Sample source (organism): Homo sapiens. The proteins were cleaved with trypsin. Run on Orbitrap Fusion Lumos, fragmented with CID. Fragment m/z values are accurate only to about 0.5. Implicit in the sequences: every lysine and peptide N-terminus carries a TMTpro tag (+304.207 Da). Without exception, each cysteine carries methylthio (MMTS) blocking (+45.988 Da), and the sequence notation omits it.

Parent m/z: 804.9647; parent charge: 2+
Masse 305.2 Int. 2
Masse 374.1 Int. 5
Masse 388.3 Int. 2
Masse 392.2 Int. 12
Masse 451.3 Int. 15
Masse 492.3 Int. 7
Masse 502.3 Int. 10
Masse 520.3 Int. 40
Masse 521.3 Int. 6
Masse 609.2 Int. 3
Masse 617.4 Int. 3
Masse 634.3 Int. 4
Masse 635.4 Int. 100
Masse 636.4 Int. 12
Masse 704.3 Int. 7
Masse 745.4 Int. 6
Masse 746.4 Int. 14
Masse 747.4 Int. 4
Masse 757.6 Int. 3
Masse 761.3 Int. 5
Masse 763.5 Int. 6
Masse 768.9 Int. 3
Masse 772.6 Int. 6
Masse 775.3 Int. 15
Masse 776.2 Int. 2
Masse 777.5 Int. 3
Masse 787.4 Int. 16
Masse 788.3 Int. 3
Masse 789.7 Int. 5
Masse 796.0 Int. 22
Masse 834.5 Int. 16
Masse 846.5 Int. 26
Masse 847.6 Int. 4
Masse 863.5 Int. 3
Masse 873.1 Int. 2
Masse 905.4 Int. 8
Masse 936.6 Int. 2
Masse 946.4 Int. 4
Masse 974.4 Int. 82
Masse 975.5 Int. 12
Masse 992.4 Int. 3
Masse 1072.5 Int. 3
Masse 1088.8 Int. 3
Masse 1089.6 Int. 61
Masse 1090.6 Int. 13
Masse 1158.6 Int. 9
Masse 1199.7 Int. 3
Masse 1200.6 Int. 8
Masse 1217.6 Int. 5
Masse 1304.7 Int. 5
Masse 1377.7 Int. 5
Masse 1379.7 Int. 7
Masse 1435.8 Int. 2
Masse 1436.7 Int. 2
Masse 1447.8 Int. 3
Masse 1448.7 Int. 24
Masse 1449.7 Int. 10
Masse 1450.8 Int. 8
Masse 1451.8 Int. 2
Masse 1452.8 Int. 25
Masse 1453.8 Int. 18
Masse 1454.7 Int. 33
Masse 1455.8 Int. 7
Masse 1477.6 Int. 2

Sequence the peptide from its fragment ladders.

Neutral precursor mass: 1607.915 Da, from m/z 804.9647 at charge 2+.

Beginning at water plus a proton (19.018), read the y ions from the C-terminus:
y1 451.3: +432.3 = K(+304.21)
y3 635.4: +184.1 = maybe A + L/I, or P + S; order not shown
y4 763.5: +128.1 = Q
y5 834.5: +71.0 = A
y6 905.4: +70.9 = A
y7 992.4: +87.0 = S
y8 1089.6: +97.2 = P
y9 1217.6: +128.0 = Q
From the last y ion to the intact peptide (MH+): 391.3 = S with the terminal +304.21

With a proton (1.007) as the starting point, the b ladder from the N-terminus reads:
b1 392.2: +391.2 = S with the terminal +304.21
b2 520.3: +128.1 = Q
b4 704.3: +184.0 = maybe A + L/I, or P + S; order not shown
b5 775.3: +71.0 = A
b6 846.5: +71.2 = A
b7 974.4: +127.9 = Q
b9 1158.6: +184.2 = maybe A + L/I, or P + S; order not shown
From the final b ion to the full peptide (MH+, water subtracted): 432.3 = K(+304.21)

The steps fix SQPSAAQ<184.2>K, where a mass stands for residues that they leave open.

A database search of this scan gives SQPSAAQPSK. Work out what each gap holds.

Gap 184.2 -> PS (184.085)
Peptide mass: 1607.913 Da (calculated).

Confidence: 0.99
Labelled peaks: 392.2 -> b1, 451.3 -> y1, 492.3 -> a2, 502.3 -> b2-H2O, 520.3 -> b2, 635.4 -> y3, 636.4 -> y3 13C, 704.3 -> b4, 745.4 -> y4-H2O, 746.4 -> y4-NH3, 757.6 -> b5-H2O, 763.5 -> y4, 775.3 -> b5, 776.2 -> b5 13C, 796.0 -> p-H2O++, 834.5 -> y5, 846.5 -> b6, 847.6 -> b6 13C, 905.4 -> y6, 974.4 -> b7, 992.4 -> y7, 1072.5 -> y8-NH3, 1089.6 -> y8, 1090.6 -> y8 13C, 1158.6 -> b9, 1199.7 -> y9-H2O, 1200.6 -> y9-NH3, 1217.6 -> y9